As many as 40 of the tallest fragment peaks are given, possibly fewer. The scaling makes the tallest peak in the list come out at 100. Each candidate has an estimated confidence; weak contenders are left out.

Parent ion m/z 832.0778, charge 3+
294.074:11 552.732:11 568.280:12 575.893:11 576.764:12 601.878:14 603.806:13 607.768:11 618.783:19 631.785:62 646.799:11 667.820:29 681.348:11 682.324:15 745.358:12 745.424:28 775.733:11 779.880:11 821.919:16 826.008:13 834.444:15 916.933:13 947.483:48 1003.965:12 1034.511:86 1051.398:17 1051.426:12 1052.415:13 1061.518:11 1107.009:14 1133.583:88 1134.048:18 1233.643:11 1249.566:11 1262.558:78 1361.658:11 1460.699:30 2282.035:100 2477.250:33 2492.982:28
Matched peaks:
m/z 2282.035: y20
m/z 1133.583: y10
m/z 1034.511: y9
m/z 1262.558: b11
m/z 631.785: b11(2+)
m/z 947.483: y8
m/z 1460.699: b13
m/z 745.424: y6
m/z 1361.658: b12
m/z 681.348: y12(2+)
Candidates, best first: {"IVAYYHTNGNEVVSDSVWVDVK": 0.90}
Modifications: none; Elemental formula: C113H168N28O36; Precursor error: -2.4 ppm; Cleavages seen: 7 of 21; Neutral mass: 2493.212 Da; Order not fixed by the main ion series: I1-V2, A3-N10, D15-S16, V17-K22

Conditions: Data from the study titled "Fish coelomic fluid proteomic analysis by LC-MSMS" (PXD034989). Proteins were subjected to digestion with trypsin. The data come from timsTOF Pro.